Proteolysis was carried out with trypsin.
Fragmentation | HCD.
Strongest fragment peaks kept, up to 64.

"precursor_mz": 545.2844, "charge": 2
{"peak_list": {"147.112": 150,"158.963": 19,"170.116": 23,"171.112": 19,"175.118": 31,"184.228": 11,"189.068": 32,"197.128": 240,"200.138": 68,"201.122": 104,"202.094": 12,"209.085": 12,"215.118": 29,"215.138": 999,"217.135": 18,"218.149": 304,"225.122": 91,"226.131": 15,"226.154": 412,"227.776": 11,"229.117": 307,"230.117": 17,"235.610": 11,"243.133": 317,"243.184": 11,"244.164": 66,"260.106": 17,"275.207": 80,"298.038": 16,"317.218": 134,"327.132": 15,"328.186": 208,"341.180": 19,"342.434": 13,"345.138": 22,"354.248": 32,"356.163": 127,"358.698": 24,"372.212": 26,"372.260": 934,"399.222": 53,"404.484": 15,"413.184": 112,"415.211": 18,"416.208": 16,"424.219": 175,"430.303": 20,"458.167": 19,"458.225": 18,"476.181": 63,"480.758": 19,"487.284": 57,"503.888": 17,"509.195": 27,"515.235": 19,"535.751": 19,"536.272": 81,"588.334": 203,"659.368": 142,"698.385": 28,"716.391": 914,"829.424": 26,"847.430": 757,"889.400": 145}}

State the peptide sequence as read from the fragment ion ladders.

With m/z 545.2844 and charge 2+, the precursor has a neutral mass of 1088.554 Da.

y ions: C-terminus first, starting mass water plus a proton (19.018):
y1 147.112: +128.094 = K
y2 275.207: +128.095 = K
y3 372.260: +97.053 = P
y4 487.284: +115.024 = D
y5 588.334: +101.050 = T
y6 659.368: +71.034 = A
y7 716.391: +57.023 = G
y8 847.430: +131.039 = M
Gap from the last y ion to MH+: 242.13 = tentatively E + L/I, or K + N, order unknown

Result: [gap 242.13]MGATDPKK, incomplete where a mass is shown.

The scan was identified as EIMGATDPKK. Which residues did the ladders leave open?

242.13 = EI (calculated 242.127)
Whole peptide: calculated 1088.554 Da, measured 1088.554.

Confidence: confident
Explained peaks:
- 147.112: y1
- 275.207: y2
- 372.260: y3
- 487.284: y4
- 588.334: y5
- 659.368: y6
- 716.391: y7
- 358.698: y7++
- 847.430: y8
- 424.219: y8++
- 480.758: y9++
- 243.133: b2
- 354.248: y3-H2O
- 698.385: y7-H2O
- 829.424: y8-H2O
- 415.211: y8-H2O++
- 225.122: b2-H2O
- 356.163: b3-H2O
- 413.184: b4-H2O
- 215.138: a2
- 536.272: precursor-H2O++
- 189.068: internal-MG
- 226.154: internal-PK
- 260.106: internal-MGA
- 341.180: internal-DPK
- 345.138: internal-GATD